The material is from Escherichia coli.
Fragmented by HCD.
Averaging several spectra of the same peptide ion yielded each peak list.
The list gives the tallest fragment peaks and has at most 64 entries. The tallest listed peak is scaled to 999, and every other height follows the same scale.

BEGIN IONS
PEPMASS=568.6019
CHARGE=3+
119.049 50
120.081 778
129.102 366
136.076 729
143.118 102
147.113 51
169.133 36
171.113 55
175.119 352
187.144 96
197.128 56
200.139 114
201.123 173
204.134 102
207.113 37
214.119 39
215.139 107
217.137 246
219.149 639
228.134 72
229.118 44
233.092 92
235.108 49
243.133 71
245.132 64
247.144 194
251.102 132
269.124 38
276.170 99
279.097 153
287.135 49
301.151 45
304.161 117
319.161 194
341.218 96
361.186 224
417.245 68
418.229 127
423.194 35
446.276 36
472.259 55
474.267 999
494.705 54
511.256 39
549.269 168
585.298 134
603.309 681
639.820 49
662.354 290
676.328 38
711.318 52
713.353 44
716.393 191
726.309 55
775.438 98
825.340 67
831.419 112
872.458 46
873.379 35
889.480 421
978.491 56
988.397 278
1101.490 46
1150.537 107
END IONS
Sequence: YDFKGN[Deamidated]FDLEGLER
Confidence in the match: near certain, 99%
Modifications: deamidation on N6
Formula: C77H110N18O26
Theoretical neutral mass: 1702.7839 Da
Explained intensity: 58%
Protein match: Tryptophanase (tnaA, P0A853)
Residues: 165-178
Organism: Escherichia coli
Order not shown by the fragments: Y1-D2, G5-N6
Labelled peaks: [(474.267, "y4"), (120.081, "imm. F"), (136.076, "imm. Y"), (603.309, "y5"), (175.119, "y1"), (988.397, "b8"), (716.393, "y6"), (201.123, "int DL-CO"), (279.097, "b2"), (585.298, "y5-H2O"), (251.102, "a2"), (304.161, "y2"), (831.419, "y7"), (1150.537, "y10"), (215.139, "int LE-CO"), (143.118, "int GL-CO"), (276.170, "int FK"), (243.133, "int LE"), (417.245, "y3"), (978.491, "y8"), (171.113, "int GL"), (726.309, "b6"), (494.705, "b8++"), (639.820, "y11++"), (287.135, "y2-NH3"), (1101.490, "b9"), (301.151, "int KGN[Deamidated]"), (713.353, "y12++"), (229.118, "int DL"), (269.124, "b4-NH3++"), (873.379, "b7")]